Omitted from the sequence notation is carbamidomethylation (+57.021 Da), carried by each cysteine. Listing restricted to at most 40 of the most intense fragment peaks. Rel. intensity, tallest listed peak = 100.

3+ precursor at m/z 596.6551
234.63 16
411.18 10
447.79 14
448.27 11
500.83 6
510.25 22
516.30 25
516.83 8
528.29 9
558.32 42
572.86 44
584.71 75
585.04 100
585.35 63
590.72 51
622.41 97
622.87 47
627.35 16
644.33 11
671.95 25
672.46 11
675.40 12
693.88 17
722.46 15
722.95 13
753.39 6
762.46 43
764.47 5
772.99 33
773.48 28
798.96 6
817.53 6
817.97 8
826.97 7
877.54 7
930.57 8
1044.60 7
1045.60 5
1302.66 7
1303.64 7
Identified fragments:
| m/z | ion |
|---|---|
| 234.63 | y3^2 |
| 447.79 | y7^2 or b8^2 |
| 516.30 | y8^2 |
| 528.29 | b5-NH3 |
| 572.86 | y9^2 |
| 590.72 | prec-H2O^3 |
| 622.41 | y10^2 |
| 627.35 | b6-NH3 |
| 644.33 | b6 |
| 671.95 | y11^2 |
| 722.46 | y12^2 |
| 772.99 | y13^2 |
| 1302.66 | b12-H2O |
| 1303.64 | b12-NH3 |
Possible identities:
1. QDTTVVIHPLTDHRR	high, 99%
Chemical formula: C76H126N26O24
Mass error: -0.2 ppm
Matched intensity: 39%
Cleavages seen: 7 of 14
Observed mass: 1786.943 Da
Residues whose order the peaks leave open: Q1-D2, H8-D12, H13-R15

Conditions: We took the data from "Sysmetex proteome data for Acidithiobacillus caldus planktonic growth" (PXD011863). Source organism: Acidithiobacillus caldus. Recorded for this sample: material: planktonic cells. The digesting enzyme was trypsin. Source instrument: LTQ Orbitrap Elite. Low-resolution MS/MS; allow 0.5 m/z on fragment masses.